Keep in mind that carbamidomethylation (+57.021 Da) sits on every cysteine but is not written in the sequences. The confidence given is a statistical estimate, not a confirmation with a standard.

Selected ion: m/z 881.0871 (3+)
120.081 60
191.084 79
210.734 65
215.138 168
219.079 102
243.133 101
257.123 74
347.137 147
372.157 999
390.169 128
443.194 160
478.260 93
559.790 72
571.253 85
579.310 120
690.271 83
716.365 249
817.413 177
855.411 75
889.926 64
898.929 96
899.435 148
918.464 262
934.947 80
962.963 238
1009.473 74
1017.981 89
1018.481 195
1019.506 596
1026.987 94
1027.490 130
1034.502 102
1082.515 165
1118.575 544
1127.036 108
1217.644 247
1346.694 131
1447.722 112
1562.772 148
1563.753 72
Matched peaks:
  478.260 y4
  579.310 y5 +T
  716.365 y6 +H
  817.413 y7 +T
  918.464 y8 +T
  1019.506 y9 +T
  1118.575 y10 +V
  559.790 y10^2
  1217.644 y11 +V
  1346.694 y12 +E
  1447.722 y13 +T
  1562.772 y14 +D
  855.411 y15^2 +F
  898.929 y16^2 +S
  962.963 y18^2 +GA
  1026.987 y19^2 +Q
  243.133 b2 +EI
  390.169 b3 +M[Oxidation]
  1082.515 b20^2
  889.926 y16-H2O^2
  1017.981 y19-H2O^2
  1018.481 y19-NH3^2
  372.157 b3-H2O
  443.194 b4-H2O
  571.253 b5-H2O
  215.138 a2
  191.084 internal-M[Oxidation]A-CO
  219.079 internal-M[Oxidation]A
  257.123 internal-QQ
  347.137 internal-M[Oxidation]AQ
  120.081 imm. F
  899.435 y16^2+i
  1027.490 y19^2+i
Best match: EIM[Oxidation]AQQGASFDTEVVTTTHTTTTR
Certainty: 0.99
Chemical formula: C109H177N31O43S
Error: +2.2 ppm
Explained intensity: 91%
Bonds covered: 17 of 23
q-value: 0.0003
Order not shown by the fragments: E1-I2, A4-Q5, G7-A8, T21-R24

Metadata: Species sampled: Actinia fragacea. The protease here was trypsin. Acquisition instrument: Q Exactive HF.